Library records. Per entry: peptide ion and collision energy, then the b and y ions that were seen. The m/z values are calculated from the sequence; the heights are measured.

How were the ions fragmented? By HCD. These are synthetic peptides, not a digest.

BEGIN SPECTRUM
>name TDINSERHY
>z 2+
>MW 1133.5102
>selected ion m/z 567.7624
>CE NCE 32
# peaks
    {182.081, 10} [y(1)]
    {217.082, 45} [b(2)]
    {319.140, 9} [y(2)]
    {330.166, 7} [b(3)]
    {403.183, 21} [y(6)^2]
    {459.725, 26} [y(7)^2]
    {475.241, 12} [y(3)]
    {477.225, 7} [b(8)^2]
    {517.239, 13} [y(8)^2]
    {604.284, 12} [y(4)]
    {691.316, 43} [y(5)]
    {805.359, 100} [y(6)]
    {918.443, 31} [y(7)]
    {1033.470, 8} [y(8)]
END SPECTRUM

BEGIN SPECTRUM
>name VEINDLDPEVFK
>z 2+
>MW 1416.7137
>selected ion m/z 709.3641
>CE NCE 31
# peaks
    {147.113, 20} [y(1)]
    {229.118, 97} [b(2)]
    {294.181, 22} [y(2)]
    {342.202, 7} [b(3)]
    {393.250, 8} [y(3)]
    {456.245, 3} [b(4)]
    {522.292, 2} [y(4)]
    {538.767, 2} [y(9)^2]
    {571.272, 10} [b(5)]
    {595.309, 13} [y(10)^2]
    {619.345, 100} [y(5)]
    {734.372, 25} [y(6)]
    {799.383, 3} [b(7)]
    {847.456, 23} [y(7)]
    {962.483, 30} [y(8)]
    {1076.526, 50} [y(9)]
    {1189.610, 28} [y(10)]
    {1318.652, 3} [y(11)]
END SPECTRUM

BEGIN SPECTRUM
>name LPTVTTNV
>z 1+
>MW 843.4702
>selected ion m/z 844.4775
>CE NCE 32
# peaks
    {211.144, 45} [b(2)]
    {232.129, 27} [y(2)]
    {312.192, 100} [b(3)]
    {333.177, 14} [y(3)]
    {411.260, 51} [b(4)]
    {434.225, 11} [y(4)]
    {512.308, 36} [b(5)]
    {533.293, 8} [y(5)]
    {613.356, 9} [b(6)]
    {727.398, 12} [b(7)]
    {731.393, 20} [y(7)]
END SPECTRUM

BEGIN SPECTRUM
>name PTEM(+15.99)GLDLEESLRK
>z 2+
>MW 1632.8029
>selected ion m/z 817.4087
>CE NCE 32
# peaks
    {147.113, 7} [y(1)]
    {199.108, 41} [b(2)]
    {303.214, 11} [y(2)]
    {328.150, 33} [b(3)]
    {416.298, 4} [y(3)]
    {475.186, 26} [b(4)]
    {503.330, 37} [y(4)]
    {532.207, 7} [b(5)]
    {632.373, 44} [y(5)]
    {645.291, 7} [b(6)]
    {653.837, 22} [y(11)^2]
    {718.359, 44} [y(12)^2]
    {744.356, 30} [b(13)^2]
    {760.318, 33} [b(7)]
    {761.415, 59} [y(6)]
    {768.882, 59} [y(13)^2]
    {874.499, 96} [y(7)]
    {989.526, 100} [y(8)]
    {1002.445, 7} [b(9)]
    {1102.610, 22} [y(9)]
    {1159.632, 93} [y(10)]
    {1306.667, 41} [y(11)]
    {1435.710, 15} [y(12)]
END SPECTRUM

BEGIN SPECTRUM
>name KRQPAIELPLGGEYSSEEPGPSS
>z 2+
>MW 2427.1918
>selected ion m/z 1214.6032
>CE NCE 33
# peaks
    {193.082, 2} [y(2)]
    {285.203, 2} [b(2)]
    {290.135, 33} [y(3)]
    {347.156, 15} [y(4)]
    {413.262, 4} [b(3)]
    {444.209, 100} [y(5)]
    {573.251, 5} [y(6)]
    {581.352, 4} [b(5)]
    {694.436, 7} [b(6)]
    {695.396, 2} [b(13)^2]
    {776.928, 2} [b(14)^2]
    {820.444, 2} [b(15)^2]
    {823.478, 20} [b(7)]
    {928.481, 3} [b(17)^2]
    {936.562, 21} [b(8)]
    {993.002, 8} [b(18)^2]
    {1033.615, 2} [b(9)]
    {1041.529, 2} [b(19)^2]
    {1070.039, 2} [b(20)^2]
    {1146.699, 4} [b(10)]
    {1162.082, 1} [b(22)^2]
    {1203.721, 2} [b(11)]
    {1389.785, 2} [b(13)]
END SPECTRUM

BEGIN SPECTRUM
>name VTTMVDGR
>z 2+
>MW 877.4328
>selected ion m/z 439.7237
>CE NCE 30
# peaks
    {175.119, 5} [y(1)]
    {201.123, 20} [b(2)]
    {232.140, 61} [y(2)]
    {289.142, 3} [y(5)^2]
    {347.167, 17} [y(3)]
    {446.236, 45} [y(4)]
    {577.276, 44} [y(5)]
    {678.324, 100} [y(6)]
    {779.372, 36} [y(7)]
END SPECTRUM